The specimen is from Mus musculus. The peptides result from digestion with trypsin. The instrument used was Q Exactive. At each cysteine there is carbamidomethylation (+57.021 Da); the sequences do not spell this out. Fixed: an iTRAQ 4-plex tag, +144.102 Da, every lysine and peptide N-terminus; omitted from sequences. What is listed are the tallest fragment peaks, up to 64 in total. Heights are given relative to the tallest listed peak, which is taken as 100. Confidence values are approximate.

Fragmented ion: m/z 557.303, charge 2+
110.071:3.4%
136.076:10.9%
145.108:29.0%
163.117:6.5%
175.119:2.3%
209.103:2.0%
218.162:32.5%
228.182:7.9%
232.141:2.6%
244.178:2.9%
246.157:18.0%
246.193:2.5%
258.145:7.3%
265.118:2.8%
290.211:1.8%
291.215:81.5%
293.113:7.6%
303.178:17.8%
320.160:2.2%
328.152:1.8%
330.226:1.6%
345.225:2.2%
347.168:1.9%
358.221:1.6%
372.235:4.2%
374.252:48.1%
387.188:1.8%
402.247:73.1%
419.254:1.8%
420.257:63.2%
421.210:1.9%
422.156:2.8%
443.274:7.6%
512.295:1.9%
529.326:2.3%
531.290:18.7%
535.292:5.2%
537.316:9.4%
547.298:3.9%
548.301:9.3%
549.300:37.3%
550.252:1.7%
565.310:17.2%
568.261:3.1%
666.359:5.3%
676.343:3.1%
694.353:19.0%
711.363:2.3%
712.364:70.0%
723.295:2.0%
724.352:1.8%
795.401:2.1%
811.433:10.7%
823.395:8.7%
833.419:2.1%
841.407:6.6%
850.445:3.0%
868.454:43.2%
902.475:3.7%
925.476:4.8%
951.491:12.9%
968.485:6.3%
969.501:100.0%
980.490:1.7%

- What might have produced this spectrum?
  TGVYEEK
P(correct): 0.99

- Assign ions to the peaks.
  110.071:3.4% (unassigned)
136.076:10.9% (Imm-Y)
145.108:29.0% (cleaved tag)
163.117:6.5% (unassigned)
175.119:2.3% (unassigned)
209.103:2.0% (unassigned)
218.162:32.5% (a1)
228.182:7.9% (unassigned)
232.141:2.6% (unassigned)
244.178:2.9% (unassigned)
246.157:18.0% (b1)
246.193:2.5% (unassigned)
258.145:7.3% (unassigned)
265.118:2.8% (YE-CO internal)
290.211:1.8% (unassigned)
291.215:81.5% (y1)
293.113:7.6% (YE internal)
303.178:17.8% (b2)
320.160:2.2% (GVY internal)
328.152:1.8% (unassigned)
330.226:1.6% (unassigned)
345.225:2.2% (unassigned)
347.168:1.9% (unassigned)
358.221:1.6% (unassigned)
372.235:4.2% (unassigned)
374.252:48.1% (a3)
387.188:1.8% (unassigned)
402.247:73.1% (b3)
419.254:1.8% (unassigned)
420.257:63.2% (y2)
421.210:1.9% (unassigned)
422.156:2.8% (YEE internal)
443.274:7.6% (unassigned)
512.295:1.9% (unassigned)
529.326:2.3% (unassigned)
531.290:18.7% (y3-H2O)
535.292:5.2% (unassigned)
537.316:9.4% (a4)
547.298:3.9% (b4-H2O)
548.301:9.3% (precursor-H2O++)
549.300:37.3% (y3)
550.252:1.7% (unassigned)
565.310:17.2% (b4)
568.261:3.1% (unassigned)
666.359:5.3% (a5)
676.343:3.1% (b5-H2O)
694.353:19.0% (b5)
711.363:2.3% (unassigned)
712.364:70.0% (y4)
723.295:2.0% (unassigned)
724.352:1.8% (unassigned)
795.401:2.1% (a6)
811.433:10.7% (y5)
823.395:8.7% (b6)
833.419:2.1% (unassigned)
841.407:6.6% (unassigned)
850.445:3.0% (y6-H2O)
868.454:43.2% (y6)
902.475:3.7% (unassigned)
925.476:4.8% (unassigned)
951.491:12.9% (unassigned)
968.485:6.3% (unassigned)
969.501:100.0% (unassigned)
980.490:1.7% (unassigned)

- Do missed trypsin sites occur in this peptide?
  None.

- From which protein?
  Calnexin (Canx, P35564), residues 212 to 218.